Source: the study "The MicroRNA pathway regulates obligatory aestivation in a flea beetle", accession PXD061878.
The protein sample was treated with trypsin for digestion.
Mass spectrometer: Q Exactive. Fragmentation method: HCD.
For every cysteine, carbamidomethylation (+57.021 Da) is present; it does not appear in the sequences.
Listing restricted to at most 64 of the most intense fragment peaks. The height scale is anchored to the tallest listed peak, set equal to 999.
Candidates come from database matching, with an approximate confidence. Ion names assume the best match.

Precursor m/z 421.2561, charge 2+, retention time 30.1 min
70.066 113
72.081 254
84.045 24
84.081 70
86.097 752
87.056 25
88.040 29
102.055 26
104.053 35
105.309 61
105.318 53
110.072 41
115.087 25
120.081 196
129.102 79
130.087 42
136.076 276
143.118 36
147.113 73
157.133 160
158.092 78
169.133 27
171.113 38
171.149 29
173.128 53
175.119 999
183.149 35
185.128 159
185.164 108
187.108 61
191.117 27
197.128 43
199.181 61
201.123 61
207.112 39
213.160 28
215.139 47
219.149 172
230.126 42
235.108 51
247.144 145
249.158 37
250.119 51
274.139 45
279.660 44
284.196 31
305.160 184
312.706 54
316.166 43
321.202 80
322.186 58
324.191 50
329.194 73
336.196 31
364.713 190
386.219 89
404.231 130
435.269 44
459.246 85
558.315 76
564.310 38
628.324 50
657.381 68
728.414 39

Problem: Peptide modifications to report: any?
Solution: No, none.

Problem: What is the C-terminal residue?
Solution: It is arginine (R).

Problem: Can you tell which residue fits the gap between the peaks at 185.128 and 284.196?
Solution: Taking the difference yields 99.068, in agreement with valine (V), residue mass 99.068.

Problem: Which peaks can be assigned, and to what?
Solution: 175.119 y1+ +R; 322.186 y2+ +F; 459.246 y3+ +H; 558.315 y4+ +V; 279.660 y4++; 657.381 y5+ +V; 329.194 y5++; 728.414 y6+ +A; 364.713 y6++; 185.128 b2+ +LA; 284.196 b3+ +V; 158.092 y1-NH3+; 305.160 y2-NH3+; 157.133 a2+; 143.118 int. AV-CO; 171.113 int. AV; 72.081 Imm-V; 86.097 Imm-L/I; 110.072 Imm-H; 120.081 Imm-F

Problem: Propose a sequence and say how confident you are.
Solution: LAVVHFR
ID confidence: very strong
Competing matches: nothing close

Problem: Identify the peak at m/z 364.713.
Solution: What appears at m/z 364.713 is y6++, namely the last 6 residues (AVVHFR), charge 2+.

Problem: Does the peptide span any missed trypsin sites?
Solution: None.

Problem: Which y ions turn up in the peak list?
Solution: y1, y2, y3, y4, y5 and y6.

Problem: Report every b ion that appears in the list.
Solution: b2 and b3.